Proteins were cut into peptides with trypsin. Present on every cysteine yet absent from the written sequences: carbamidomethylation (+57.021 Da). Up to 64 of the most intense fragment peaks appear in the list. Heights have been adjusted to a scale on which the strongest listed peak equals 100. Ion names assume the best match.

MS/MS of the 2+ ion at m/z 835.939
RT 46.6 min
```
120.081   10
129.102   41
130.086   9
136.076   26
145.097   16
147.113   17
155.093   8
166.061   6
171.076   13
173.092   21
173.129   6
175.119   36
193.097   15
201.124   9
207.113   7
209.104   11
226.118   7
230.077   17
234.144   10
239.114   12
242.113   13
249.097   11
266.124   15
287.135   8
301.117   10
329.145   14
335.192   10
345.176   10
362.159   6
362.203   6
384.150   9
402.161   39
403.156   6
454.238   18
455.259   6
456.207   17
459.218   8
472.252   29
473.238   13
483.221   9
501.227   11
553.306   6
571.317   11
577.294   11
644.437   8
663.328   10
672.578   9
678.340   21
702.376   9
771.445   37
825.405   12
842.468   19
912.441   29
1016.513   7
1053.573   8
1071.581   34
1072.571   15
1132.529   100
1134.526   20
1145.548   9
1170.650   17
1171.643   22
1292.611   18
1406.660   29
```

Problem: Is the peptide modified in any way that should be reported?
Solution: No.

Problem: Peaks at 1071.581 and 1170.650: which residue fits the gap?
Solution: Measured gap 99.069 versus residue mass 99.068: a match to valine (V).

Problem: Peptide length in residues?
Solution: Number of residues: 16.

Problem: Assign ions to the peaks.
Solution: [(147.113, "y1 +K"), (234.144, "y2 +S"), (335.192, "y3 +T"), (472.252, "y4 +H"), (571.317, "y5 +V"), (842.468, "y8 +TGI"), (1071.581, "y10 +TQ"), (1170.650, "y11 +V"), (173.092, "b2 +TA"), (287.135, "b3 +N"), (402.161, "b4 +D"), (501.227, "b5 +V"), (129.102, "y1-H2O"), (130.086, "y1-NH3"), (454.238, "y4-H2O"), (553.306, "y5-H2O"), (1053.573, "y10-H2O"), (384.150, "b4-H2O"), (483.221, "b5-H2O"), (912.441, "b9-H2O"), (145.097, "a2"), (473.238, "a5"), (329.145, "NDV internal"), (1171.643, "y11 M+1")]

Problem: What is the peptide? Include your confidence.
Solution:
- TANDVVTQTGIVHTSK (0.99)

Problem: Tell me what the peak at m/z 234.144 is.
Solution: You are looking at y2 at m/z 234.144, which corresponds to the last 2 residues (SK), charge 1+.

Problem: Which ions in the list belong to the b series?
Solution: b2, b3, b4 and b5.

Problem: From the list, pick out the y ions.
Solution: y1, y2, y3, y4, y5, y8, y10 and y11.

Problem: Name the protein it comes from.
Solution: SH3_10 domain-containing protein (A0A5K4F489), residues 884 to 899.